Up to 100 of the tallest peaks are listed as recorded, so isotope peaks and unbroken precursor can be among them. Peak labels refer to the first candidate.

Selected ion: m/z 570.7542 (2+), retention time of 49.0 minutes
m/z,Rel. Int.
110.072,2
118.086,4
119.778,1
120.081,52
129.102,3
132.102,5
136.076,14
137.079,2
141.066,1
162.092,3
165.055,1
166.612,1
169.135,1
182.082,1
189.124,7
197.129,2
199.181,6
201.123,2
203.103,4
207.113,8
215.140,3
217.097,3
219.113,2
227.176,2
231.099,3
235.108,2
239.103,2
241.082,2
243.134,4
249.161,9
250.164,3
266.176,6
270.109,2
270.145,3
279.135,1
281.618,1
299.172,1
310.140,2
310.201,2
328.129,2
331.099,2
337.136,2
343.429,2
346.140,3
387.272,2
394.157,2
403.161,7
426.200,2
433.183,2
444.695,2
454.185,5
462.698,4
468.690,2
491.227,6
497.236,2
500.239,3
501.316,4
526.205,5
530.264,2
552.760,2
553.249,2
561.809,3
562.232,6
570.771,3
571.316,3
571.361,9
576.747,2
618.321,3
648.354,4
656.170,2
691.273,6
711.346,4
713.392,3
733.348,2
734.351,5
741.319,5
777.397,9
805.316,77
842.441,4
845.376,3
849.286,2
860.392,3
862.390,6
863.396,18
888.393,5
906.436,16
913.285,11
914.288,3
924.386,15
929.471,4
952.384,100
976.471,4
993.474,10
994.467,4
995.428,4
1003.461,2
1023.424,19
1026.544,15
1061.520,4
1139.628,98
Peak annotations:
y1 118.086
imm(F) 120.081
y2 189.124
int. FA 219.113
b4++ 281.618
b5-H2O++ 337.136
b5++ 346.140
b6-H2O++ 394.157
b6++ 403.161
b3 433.183
b4 562.232
b5 691.273
b6-CH4SO 741.319
b6 805.316
a7 924.386
b7 952.384
a8 995.428
b8 1023.424
Ranked matches:
1. REM(+15.99)EENFAV	99%
Mods: oxidation on M3
Chemical formula: C47H73N13O18S
Calculated monoisotopic mass: 1139.4917 Da
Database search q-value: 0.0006
Neutral mass: 1139.494 Da

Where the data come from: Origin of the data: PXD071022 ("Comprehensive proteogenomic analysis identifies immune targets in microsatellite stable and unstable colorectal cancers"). organism=Homo sapiens. Enzyme field: none; sample not digested. The instrument used was Orbitrap Ascend.